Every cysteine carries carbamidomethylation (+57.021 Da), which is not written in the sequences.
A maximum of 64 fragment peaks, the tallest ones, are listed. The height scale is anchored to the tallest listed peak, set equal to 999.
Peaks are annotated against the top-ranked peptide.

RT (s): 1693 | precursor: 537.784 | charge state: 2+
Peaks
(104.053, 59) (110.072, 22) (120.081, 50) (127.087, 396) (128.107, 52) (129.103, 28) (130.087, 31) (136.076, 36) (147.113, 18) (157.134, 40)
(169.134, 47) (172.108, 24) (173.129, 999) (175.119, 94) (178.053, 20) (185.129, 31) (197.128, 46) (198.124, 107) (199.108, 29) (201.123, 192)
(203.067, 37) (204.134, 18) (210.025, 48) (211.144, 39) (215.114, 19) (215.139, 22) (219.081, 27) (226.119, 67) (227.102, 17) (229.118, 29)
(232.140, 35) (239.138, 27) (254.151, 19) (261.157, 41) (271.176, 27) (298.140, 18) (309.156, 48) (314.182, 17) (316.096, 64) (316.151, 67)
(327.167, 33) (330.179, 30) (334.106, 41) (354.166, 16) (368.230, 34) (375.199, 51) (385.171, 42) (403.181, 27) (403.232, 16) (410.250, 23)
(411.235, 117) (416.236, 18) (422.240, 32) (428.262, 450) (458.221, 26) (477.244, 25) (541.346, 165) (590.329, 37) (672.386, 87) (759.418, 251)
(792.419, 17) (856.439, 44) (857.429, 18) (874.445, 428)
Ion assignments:
- 175.119: y1 +R
- 232.140: y2 +G
- 428.262: y4 +PV
- 541.346: y5 +I
- 271.176: y5²⁺
- 672.386: y6 +M
- 759.418: y7 +S
- 874.445: y8 +D
- 201.123: b2 +SI
- 316.151: b3 +D
- 403.181: b4 +S
- 215.114: y2-NH3
- 314.182: y3-NH3
- 410.250: y4-H2O
- 411.235: y4-NH3
- 856.439: y8-H2O
- 298.140: b3-H2O
- 385.171: b4-H2O
- 173.129: a2
- 169.134: int. PV-CO
- 197.128: int. PV
- 203.067: int. DS
- 211.144: int. IP
- 219.081: int. SM
- 229.118: int. ID
- 254.151: int. PVG
- 316.096: int. DSM-H2O
- 334.106: int. DSM
- 104.053: M immonium
Ranked matches:
* SIDSMIPVGR, 99%
Formula: C45H79N13O15S
Monoisotopic mass: 1073.5539 Da
Cleavages seen: 7 of 9
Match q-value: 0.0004
From protein: ATP synthase subunit alpha (atpA, A0A291IDL5)
Position in protein: 152-161
Neutral mass: 1073.553 Da

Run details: Sample from Methylomonas sp. The study asks why a single-point mutation (L219M) in alanyl-tRNA synthetase raises lactate tolerance in the methanotroph Methylomonas sp. DH-1. Whole-cell proteomes of strains carrying wild-type AlaRS or AlaRS L219M were compared under normal growth and lactate stress. The sample: strain: DH-1; material: cells; medium: nitrate mineral salts medium with 20% methane. Peptides were produced with trypsin as the protease. Mass spectrometer: Q Exactive Plus. Fragmentation method: HCD.